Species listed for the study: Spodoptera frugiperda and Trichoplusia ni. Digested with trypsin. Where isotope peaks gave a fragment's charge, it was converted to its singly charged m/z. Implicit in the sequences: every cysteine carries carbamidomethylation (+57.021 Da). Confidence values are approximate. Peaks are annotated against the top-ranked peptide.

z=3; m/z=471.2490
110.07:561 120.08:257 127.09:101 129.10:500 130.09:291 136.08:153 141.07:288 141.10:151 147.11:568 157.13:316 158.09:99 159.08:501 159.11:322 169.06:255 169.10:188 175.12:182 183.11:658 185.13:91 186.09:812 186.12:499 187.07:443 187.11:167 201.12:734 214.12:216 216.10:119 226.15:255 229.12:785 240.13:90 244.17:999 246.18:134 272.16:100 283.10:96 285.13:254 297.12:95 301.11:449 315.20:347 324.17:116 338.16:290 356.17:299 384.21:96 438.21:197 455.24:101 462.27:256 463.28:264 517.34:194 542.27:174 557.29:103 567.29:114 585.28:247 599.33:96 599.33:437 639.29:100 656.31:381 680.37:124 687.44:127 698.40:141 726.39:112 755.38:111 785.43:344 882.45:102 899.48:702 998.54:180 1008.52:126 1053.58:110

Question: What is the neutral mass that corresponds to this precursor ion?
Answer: M = (m/z − 1.00728) × 3 = 1410.725 Da.

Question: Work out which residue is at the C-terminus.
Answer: Lysine (K)

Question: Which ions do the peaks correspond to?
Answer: 147.11: y1, 244.17: y2, 315.20: y3, 462.27: y4, 599.33: y5, 698.40: y6, 785.43: y7, 899.48: y8, 998.54: y9, 229.12: b2, 129.10: y1-H2O, 130.09: y1-NH3, 226.15: y2-H2O, 882.45: y8-NH3, 201.12: a2, 272.16: a3, 301.11: DAN internal, 324.17: SVH internal, 356.17: HFA internal, 384.21: VHF internal, 438.21: NSVH internal, 455.24: VHFA internal, 110.07: immonium H, 120.08: immonium F

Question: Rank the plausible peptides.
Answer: LDANVNSVHFAPK [very strong]

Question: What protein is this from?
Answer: Elongator complex protein 1 (SFRICE_005014, A0A2H1VLT3, Spodoptera frugiperda), residues 904 to 916; it is shared, with other genes numbering 1.

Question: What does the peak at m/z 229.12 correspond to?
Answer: It is b2 at m/z 229.12: the first 2 residues (LD), charge 1+.

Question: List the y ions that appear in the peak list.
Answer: y1, y2, y3, y4, y5, y6, y7, y8 and y9.